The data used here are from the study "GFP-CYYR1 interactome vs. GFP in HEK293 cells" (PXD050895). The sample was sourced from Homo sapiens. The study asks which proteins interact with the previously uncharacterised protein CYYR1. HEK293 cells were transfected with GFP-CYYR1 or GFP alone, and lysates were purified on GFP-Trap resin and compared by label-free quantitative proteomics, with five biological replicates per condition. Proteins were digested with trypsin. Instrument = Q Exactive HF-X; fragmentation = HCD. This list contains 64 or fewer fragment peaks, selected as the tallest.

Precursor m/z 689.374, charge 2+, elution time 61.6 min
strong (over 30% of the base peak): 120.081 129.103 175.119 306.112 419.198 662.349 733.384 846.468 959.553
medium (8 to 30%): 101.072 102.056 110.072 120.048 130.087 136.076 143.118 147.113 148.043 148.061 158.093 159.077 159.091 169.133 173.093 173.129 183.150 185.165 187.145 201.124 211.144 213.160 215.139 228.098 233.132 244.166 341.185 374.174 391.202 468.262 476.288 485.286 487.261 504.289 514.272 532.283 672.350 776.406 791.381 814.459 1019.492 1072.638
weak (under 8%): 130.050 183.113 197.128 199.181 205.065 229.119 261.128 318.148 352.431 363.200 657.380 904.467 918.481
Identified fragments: 175.119 -> y(1) +R | 363.200 -> y(3) +TS | 476.288 -> y(4) +I | 662.349 -> y(6) +GE | 733.384 -> y(7) +A | 846.468 -> y(8) +L | 959.553 -> y(9) +L | 1072.638 -> y(10) +I | 159.077 -> b(2) +TG | 306.112 -> b(3) +M[+15.9949] | 419.198 -> b(4) +I | 532.283 -> b(5) +L | 158.093 -> y(1)-NH3 | 514.272 -> b(5)-H2O | 391.202 -> a(4) | 504.289 -> a(5) | 657.380 -> prec-CH4SO(2+) | 187.145 -> int IT-CO | 197.128 -> int IT-H2O | 205.065 -> int GM[+15.9949] | 215.139 -> int IT | 233.132 -> int M[+15.9949]I-CO | 261.128 -> int M[+15.9949]I | 318.148 -> int GM[+15.9949]I | 102.056 -> E immonium
Assignment: TGM[+15.9949]ILLAGEITSR (0.99)
Calculated mass: 1376.7334 Da
Intensity explained: 55%
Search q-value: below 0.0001
From protein: S-adenosylmethionine synthase isoform type-2 (MAT2A, P31153)
Residues: 62-74